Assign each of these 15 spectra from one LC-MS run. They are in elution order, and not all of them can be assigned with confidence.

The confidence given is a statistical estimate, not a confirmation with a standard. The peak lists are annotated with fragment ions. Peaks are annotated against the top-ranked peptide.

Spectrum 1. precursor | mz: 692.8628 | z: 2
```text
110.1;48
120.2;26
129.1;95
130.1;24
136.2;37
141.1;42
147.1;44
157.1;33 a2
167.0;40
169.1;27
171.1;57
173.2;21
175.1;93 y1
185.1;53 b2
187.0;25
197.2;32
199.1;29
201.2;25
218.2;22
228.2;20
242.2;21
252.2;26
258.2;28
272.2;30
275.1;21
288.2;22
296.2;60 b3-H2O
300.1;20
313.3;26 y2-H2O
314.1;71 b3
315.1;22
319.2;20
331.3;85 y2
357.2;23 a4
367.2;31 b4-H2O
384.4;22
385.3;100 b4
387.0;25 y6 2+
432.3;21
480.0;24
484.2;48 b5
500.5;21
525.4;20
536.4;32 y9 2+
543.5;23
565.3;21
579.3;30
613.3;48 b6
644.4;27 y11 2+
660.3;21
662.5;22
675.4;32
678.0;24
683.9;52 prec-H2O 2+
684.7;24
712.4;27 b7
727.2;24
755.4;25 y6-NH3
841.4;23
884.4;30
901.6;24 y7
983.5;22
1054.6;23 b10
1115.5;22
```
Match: [Delta:H(2)C(2)]-ASEAVEVINDRR (prob. 90%)
PTMs: an acetaldehyde adduct on the N-terminus; Taxon: Salmonella phage

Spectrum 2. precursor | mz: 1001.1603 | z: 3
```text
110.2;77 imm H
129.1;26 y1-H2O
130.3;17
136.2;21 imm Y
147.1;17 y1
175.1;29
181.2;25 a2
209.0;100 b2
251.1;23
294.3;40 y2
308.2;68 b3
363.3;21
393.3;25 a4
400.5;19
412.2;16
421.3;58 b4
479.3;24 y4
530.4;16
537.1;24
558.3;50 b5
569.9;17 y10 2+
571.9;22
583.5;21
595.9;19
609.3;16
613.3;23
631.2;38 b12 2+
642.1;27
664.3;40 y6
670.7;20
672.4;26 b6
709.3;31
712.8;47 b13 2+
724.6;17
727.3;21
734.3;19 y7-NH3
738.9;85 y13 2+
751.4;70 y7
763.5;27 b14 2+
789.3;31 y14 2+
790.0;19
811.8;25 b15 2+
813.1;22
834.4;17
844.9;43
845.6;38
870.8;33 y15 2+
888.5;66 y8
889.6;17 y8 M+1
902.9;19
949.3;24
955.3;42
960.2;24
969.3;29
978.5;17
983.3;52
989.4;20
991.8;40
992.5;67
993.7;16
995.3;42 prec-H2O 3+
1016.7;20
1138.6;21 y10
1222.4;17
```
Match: HAVIHNQTN[Deamidated]GSTYTPLQHIHSGQGQFK (prob. 95%)
PTMs: deamidation on N9

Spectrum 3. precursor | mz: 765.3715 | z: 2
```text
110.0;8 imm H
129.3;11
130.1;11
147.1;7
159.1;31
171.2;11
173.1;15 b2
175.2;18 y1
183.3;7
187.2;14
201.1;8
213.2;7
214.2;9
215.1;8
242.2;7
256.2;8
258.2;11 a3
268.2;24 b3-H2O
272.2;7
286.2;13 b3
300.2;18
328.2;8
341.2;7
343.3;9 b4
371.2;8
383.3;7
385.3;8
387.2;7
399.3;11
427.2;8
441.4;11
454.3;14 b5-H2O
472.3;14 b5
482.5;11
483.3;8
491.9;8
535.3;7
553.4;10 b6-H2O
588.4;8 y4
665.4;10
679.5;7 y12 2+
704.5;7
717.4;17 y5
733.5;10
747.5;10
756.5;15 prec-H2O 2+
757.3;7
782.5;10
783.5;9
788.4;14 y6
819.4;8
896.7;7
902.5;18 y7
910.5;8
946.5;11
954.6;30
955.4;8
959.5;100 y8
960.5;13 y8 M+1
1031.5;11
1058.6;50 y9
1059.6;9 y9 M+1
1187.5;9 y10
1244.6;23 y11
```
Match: ATLGEVGNAEHM[Dioxidation]LR (prob. 85%) / anything else (prob. 15%)
PTMs: dioxidation on M12

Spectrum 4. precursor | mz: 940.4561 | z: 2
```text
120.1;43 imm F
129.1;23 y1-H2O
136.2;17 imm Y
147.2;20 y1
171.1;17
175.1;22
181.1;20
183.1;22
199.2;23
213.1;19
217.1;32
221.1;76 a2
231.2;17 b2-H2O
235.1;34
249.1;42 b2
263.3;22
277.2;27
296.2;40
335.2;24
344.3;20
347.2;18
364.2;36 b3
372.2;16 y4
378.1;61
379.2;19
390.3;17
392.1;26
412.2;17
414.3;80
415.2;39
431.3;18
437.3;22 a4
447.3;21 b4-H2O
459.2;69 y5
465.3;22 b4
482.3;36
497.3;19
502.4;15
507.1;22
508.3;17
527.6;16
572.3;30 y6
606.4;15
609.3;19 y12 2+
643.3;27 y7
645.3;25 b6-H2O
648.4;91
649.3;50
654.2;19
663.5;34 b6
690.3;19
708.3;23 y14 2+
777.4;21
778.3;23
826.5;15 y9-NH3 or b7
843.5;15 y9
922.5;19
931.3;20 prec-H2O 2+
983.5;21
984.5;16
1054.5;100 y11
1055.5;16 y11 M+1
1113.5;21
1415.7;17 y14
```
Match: TFDTPTYPNSLALSAD[Dehydrated]GK (prob. 50%) / TFDTPTYPNSLALS[Dehydrated]ADGK (prob. 40%)
The doubt is over which residue is modified.

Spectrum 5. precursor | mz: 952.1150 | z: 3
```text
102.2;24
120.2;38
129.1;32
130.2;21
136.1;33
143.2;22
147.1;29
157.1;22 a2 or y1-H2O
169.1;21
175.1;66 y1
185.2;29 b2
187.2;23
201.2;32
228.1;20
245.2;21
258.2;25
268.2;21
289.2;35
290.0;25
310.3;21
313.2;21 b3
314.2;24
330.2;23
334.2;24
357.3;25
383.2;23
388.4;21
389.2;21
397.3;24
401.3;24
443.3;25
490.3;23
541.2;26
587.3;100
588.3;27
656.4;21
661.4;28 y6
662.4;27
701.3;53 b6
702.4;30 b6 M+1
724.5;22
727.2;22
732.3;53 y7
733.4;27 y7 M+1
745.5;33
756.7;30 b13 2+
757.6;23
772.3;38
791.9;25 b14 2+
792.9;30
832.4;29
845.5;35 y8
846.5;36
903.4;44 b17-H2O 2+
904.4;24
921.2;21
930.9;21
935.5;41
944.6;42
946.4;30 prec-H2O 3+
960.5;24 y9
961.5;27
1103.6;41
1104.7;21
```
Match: LAQMQQ[Deamidated]LSHQDDDAAVAADLAAQTGER (prob. 35%) / LAQMQ[Deamidated]QLSHQDDDAAVAADLAAQTGER (prob. 30%) / LAQ[Deamidated]MQQLSHQDDDAAVAADLAAQTGER (prob. 15%) / anything else (prob. 20%)
The doubt is over which residue is modified.

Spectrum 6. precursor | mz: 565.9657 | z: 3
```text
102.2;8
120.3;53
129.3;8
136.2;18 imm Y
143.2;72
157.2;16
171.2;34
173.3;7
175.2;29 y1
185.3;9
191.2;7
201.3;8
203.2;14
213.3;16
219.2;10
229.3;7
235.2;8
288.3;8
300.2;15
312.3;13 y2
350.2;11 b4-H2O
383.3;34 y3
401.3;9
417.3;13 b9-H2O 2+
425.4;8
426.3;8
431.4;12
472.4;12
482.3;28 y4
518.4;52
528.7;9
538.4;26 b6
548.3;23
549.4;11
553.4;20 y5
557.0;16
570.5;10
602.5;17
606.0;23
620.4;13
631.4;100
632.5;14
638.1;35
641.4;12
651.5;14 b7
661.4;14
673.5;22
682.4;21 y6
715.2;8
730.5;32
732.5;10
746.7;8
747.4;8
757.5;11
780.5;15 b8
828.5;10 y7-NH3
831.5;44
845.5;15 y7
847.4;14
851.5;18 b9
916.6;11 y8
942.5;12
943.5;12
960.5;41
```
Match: QS[Dehydrated]LGGLIEAYEAVAHR (prob. 50%) / QSLGGLIE[Dehydrated]AYEAVAHR (prob. 35%) / anything else (prob. 15%)
The doubt is over which residue is modified.

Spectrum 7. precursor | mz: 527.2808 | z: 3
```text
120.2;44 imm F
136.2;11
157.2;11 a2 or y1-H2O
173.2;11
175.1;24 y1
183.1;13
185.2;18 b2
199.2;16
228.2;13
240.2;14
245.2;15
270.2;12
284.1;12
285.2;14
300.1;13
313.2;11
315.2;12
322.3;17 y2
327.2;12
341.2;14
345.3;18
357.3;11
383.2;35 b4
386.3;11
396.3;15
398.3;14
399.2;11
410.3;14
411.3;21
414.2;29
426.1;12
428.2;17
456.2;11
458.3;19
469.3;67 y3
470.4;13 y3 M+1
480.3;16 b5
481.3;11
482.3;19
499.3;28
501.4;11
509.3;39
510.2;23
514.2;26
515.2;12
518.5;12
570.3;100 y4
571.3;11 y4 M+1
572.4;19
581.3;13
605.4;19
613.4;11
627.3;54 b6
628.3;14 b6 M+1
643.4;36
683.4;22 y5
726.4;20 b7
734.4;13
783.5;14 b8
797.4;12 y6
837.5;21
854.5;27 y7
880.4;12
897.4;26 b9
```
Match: IATD[Dehydrated]PFVGNLTFFR (prob. 55%) / IAT[Dehydrated]DPFVGNLTFFR (prob. 30%) / anything else (prob. 15%)
The doubt is over which residue is modified.

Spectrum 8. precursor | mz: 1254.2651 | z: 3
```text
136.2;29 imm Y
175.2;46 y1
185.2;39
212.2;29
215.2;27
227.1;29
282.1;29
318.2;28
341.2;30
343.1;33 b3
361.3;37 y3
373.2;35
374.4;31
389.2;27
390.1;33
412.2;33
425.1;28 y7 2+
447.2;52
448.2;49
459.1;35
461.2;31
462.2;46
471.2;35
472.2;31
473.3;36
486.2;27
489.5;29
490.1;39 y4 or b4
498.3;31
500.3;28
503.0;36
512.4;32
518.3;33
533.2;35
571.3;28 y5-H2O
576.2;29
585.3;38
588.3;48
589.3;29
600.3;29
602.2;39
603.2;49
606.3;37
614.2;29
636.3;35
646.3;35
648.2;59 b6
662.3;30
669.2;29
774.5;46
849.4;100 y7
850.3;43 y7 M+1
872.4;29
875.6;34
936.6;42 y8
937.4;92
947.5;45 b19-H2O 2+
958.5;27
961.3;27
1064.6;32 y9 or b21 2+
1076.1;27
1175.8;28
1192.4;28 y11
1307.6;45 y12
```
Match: LDNFGTPEYSEPGSGGFVGDTLLVN[Deamidated]GAQSPYVEVSR via the M+1 peak (prob. 75%) / LDNFGTPEYSEPGSGGFVGDTLLVNGAQSPYVEVSR via the M+2 peak (prob. 15%)
A deamidated peptide is hard to tell from a heavier isotope of the unmodified one.

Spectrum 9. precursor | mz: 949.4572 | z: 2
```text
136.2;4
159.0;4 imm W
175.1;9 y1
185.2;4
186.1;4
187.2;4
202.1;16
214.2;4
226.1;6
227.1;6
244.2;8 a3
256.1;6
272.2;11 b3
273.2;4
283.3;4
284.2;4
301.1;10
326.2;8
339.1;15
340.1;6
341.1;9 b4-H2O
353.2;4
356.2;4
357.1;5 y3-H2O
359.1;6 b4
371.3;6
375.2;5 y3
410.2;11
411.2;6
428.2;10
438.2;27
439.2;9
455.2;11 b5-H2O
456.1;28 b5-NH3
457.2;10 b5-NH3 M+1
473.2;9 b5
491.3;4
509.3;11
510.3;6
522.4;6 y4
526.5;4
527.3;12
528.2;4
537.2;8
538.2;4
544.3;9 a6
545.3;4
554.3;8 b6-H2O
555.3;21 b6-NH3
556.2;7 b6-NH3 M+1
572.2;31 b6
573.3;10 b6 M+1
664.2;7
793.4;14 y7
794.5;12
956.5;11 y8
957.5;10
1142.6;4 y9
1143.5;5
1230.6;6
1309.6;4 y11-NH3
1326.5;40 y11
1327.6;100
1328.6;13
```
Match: N[Deamidated]GVSNVPSWYGTLFAER (prob. 98%)
PTMs: deamidation on N1; Taxon: Salmonella phage

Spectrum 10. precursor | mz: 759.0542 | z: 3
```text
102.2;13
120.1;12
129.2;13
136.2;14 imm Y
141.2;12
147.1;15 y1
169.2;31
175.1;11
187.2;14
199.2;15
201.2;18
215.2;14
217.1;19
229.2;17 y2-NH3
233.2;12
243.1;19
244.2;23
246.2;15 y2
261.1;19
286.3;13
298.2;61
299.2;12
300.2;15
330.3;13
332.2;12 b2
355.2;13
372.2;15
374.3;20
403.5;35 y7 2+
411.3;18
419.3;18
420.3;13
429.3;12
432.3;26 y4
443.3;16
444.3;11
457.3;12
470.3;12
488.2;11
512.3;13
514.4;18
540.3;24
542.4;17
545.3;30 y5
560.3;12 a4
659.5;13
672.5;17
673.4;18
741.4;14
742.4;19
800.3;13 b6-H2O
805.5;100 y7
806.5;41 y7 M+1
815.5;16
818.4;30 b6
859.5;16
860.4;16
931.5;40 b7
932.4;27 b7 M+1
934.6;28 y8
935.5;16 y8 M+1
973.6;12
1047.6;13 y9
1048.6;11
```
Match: IW[Dioxidation]QQDDLPAELEPYISVVK (prob. 80%) / anything else (prob. 20%)

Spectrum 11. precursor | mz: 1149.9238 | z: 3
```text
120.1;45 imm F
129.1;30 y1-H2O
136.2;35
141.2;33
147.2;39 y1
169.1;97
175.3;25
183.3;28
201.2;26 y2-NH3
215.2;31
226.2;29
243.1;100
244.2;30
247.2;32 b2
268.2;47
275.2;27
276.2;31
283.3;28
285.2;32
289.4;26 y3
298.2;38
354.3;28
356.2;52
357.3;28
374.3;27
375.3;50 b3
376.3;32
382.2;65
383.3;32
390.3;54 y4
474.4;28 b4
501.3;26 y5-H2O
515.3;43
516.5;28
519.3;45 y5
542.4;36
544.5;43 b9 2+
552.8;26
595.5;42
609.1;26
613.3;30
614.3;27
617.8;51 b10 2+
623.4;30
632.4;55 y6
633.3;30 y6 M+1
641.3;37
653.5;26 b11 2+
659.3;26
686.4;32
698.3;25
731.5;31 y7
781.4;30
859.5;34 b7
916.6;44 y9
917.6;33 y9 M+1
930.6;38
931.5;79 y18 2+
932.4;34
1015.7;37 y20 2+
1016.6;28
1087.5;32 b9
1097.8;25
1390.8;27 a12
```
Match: VFQVAK[Carbamidomethyl]ENNFALPAVNC[Carbamidomethyl]VGTDSINAVLETAAK (prob. 70%) / anything else (prob. 30%)

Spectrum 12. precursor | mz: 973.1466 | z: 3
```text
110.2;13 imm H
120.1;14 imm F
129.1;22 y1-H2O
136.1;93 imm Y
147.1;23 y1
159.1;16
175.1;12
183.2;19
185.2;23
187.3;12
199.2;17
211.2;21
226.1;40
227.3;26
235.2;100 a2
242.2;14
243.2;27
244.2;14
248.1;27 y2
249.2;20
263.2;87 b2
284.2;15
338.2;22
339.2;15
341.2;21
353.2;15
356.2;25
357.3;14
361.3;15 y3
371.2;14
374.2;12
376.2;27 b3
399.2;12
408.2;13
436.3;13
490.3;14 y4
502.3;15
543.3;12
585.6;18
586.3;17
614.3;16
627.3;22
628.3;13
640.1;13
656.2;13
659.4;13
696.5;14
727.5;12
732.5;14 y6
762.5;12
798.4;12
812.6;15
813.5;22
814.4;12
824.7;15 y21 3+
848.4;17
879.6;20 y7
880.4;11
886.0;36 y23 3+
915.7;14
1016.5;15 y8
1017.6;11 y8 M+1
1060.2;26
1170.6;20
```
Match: YVLAGEGNK[Carbamidomethyl]AFTSEEFTHFLEELTK (prob. 30%) / anything else (prob. 70%)

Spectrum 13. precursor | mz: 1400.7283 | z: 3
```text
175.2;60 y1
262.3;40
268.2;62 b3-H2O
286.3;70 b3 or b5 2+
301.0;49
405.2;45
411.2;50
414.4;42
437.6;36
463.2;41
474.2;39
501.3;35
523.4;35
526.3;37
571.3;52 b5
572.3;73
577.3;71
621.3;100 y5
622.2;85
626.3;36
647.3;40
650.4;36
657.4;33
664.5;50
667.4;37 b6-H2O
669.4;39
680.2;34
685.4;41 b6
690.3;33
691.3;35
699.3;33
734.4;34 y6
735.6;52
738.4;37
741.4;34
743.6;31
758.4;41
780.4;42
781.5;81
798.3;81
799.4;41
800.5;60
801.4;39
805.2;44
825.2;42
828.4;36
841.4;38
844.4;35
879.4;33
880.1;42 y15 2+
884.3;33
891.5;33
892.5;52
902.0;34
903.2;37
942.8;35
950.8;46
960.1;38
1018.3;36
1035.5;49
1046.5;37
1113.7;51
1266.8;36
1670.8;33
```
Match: LATVWNIPVATNVSTADFIIQSPHFNDAVDILIPDYAR via the M+3 peak (prob. 85%) / anything else (prob. 15%)
PTMs: none

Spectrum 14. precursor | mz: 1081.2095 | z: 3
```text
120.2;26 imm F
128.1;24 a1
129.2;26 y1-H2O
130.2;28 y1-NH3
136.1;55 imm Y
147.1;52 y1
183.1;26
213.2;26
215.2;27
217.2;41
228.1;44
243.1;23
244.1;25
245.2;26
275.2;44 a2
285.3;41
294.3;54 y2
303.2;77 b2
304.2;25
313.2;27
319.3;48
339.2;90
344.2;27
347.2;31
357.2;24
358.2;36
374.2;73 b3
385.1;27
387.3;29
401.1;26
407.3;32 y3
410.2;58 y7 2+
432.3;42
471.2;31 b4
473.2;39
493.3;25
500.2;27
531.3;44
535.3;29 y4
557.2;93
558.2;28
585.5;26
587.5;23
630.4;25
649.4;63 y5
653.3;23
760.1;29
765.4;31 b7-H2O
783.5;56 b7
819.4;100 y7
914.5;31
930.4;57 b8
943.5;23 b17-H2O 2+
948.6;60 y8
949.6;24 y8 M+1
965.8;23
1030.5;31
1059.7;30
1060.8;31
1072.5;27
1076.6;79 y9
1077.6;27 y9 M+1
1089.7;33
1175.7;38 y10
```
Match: [Acetyl]-LFAPLQAM[Oxidation]PFIDGTEVDYVQEGLNQLFK (prob. 85%) / anything else (prob. 15%)
PTMs: acetylation on the N-terminus and oxidation on M8

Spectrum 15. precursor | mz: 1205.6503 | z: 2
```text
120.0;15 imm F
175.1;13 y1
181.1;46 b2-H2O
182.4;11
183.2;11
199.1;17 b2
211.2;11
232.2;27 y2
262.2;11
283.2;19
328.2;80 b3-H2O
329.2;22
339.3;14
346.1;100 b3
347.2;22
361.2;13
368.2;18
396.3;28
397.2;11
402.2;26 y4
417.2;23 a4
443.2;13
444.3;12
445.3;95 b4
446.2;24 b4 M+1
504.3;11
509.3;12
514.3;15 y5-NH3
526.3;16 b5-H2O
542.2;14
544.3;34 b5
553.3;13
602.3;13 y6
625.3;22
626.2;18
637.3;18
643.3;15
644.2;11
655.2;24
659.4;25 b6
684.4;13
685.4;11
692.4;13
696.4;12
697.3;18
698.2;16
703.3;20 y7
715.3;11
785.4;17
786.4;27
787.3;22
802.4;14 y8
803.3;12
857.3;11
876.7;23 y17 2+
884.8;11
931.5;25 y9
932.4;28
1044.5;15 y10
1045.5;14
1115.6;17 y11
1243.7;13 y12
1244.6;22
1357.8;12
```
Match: [Delta:H(2)C(2)]-ATFVVDPQGIIQAIEVTAEGIGR (prob. 90%)
PTMs: an acetaldehyde adduct on the N-terminus

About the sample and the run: The sample was prepared from Salmonella phage SPN3US. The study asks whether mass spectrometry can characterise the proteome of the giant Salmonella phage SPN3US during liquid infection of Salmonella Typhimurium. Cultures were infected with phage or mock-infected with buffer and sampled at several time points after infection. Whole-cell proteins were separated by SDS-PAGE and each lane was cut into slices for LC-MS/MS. Sample conditions: material: cells; medium: M9CA medium with glucose. Proteins were digested with trypsin. Note that the instrument was Orbitrap Fusion Lumos. Fragment m/z values are accurate only to about 0.5.